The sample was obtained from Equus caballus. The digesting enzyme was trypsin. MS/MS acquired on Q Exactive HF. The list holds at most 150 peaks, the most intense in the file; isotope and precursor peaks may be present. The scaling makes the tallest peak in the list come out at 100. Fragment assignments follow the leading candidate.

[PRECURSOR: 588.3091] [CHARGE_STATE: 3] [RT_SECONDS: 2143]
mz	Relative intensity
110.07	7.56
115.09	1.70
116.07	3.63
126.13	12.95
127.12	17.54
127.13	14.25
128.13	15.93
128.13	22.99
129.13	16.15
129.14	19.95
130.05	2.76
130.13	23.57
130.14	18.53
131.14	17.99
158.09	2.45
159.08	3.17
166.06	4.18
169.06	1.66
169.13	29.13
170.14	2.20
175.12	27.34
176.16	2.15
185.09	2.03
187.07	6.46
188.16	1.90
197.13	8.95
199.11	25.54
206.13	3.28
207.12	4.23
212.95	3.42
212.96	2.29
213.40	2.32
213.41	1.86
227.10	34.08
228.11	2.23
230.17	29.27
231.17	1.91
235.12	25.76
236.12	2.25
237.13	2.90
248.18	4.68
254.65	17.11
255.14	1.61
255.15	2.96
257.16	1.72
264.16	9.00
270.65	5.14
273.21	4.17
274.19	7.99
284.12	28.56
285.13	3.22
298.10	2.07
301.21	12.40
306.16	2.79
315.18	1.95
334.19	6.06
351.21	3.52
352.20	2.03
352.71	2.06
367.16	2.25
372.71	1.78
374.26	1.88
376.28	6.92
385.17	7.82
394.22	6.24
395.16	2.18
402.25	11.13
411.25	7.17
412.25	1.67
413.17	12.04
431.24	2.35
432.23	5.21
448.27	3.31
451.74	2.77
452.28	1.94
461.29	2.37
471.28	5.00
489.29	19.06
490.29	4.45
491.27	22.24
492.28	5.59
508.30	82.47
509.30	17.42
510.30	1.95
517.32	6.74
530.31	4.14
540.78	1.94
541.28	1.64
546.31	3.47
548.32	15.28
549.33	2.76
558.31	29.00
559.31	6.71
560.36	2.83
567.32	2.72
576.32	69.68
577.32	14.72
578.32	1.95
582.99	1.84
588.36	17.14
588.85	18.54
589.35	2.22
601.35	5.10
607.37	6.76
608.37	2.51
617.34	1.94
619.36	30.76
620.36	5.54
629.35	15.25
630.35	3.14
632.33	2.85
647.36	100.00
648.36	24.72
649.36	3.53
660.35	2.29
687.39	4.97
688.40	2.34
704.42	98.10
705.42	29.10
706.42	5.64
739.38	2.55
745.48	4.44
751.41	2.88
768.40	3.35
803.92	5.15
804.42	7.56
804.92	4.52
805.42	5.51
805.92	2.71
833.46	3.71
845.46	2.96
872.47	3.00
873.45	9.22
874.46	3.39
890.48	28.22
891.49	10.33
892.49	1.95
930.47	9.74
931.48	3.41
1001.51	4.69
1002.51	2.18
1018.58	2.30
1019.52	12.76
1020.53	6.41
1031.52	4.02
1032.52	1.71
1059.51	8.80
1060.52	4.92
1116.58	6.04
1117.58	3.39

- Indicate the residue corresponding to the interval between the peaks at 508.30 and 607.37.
  Observed 99.07, residue mass 99.07, matched to valine (V).

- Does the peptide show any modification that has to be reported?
  Yes. Mods: a TMT 6/10/11-plex tag on the N-terminus.

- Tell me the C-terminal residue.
  Arginine (R).

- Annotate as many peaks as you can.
  647.36 [b_5], 704.42 [y_6], 508.30 [y_4], 576.32 [b_4], 227.10 [internal PE], 619.36 [a_5], 230.17 [intact tag], 169.13 [internal PV-CO], 705.42 [y_6 M+1], 558.31 [b_4-H2O], 284.12 [internal PEG], 890.48 [y_8], 175.12 [y_1], 235.12 [internal PH], 199.11 [internal PE-CO], 648.36 [b_5 M+1], 130.13 [reporter ion], 128.13 [reporter ion], 491.27 [y_4-NH3], 129.14 [reporter ion], 489.29 [b_3], 130.14 [reporter ion], 131.14 [reporter ion], 127.12 [reporter ion], 509.30 [y_4 M+1], 254.65 [y_4++], 129.13 [reporter ion], 128.13 [reporter ion], 548.32 [a_4], 629.35 [b_5-H2O], 577.32 [b_4 M+1], 127.13 [reporter ion], 126.13 [reporter ion], 1019.52 [y_9], 301.21 [b_1], 413.17 [internal PEGE], 402.25 [b_2], 891.49 [y_8 M+1], 930.47 [b_8], 873.45 [b_7], 197.13 [internal PV], 1059.51 [b_9], 274.19 [y_2], 385.17 [internal SAPE], 110.07 [H immonium], 411.25 [y_3], 607.37 [y_5], 559.31 [b_4-H2O M+1], 187.07 [internal EG], 1020.53 [y_9 M+1], 394.22 [y_3-NH3], 334.19 [internal VPH], 1116.58 [y_10], 706.42 [y_6 M+2], 492.28 [y_4-NH3 M+1], 620.36 [a_5 M+1], 471.28 [b_3-H2O], 687.39 [y_6-NH3], 1060.52 [b_9 M+1], 1001.51 [y_9-H2O], 490.29 [y_4-H2O], 207.12 [internal PH-CO], 273.21 [a_1], 530.31 [internal PVPHV], 1031.52 [a_9], 833.46 [y_7], 649.36 [b_5 M+2], 931.48 [b_8 M+1], 874.46 [b_7 M+1], 1117.58 [y_10 M+1], 206.13 [y_3++], 285.13 [internal PEG M+1], 159.08 [internal SA], 630.35 [b_5-H2O M+1], 872.47 [y_8-H2O], 255.15 [y_4++ M+1], 845.46 [a_7], 237.13 [internal HV], 549.33 [a_4 M+1], 608.37 [y_5 M+1], 158.09 [y_1-NH3], 461.29 [a_3], 431.24 [internal PVPH], 688.40 [y_6-NH3 M+1], 236.12 [internal PH M+1], 228.11 [internal PE M+1], 170.14 [internal PV-CO M+1], 1002.51 [y_9-H2O M+1], 352.71 [y_6++], 578.32 [b_4 M+2], 510.30 [y_4 M+2], 892.49 [y_8 M+2], 231.17 [intact tag M+1], 374.26 [a_2], 257.16 [y_2-NH3], 1032.52 [a_9 M+1], 412.25 [y_3 M+1], 169.06 [internal EG-H2O]

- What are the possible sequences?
  1. (+229.16)-ATSSAPEGEPVPHVR - 99%

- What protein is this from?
  Apoptosis-inducing factor 1, mitochondrial (AIFM1, F6WXF6), residues 113 to 127.

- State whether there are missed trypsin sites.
  No.

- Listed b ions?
  b1, b2, b3, b4, b5, b7, b8 and b9.

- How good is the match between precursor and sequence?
  We calculate m/z 588.3144, so the error is -8.9 ppm.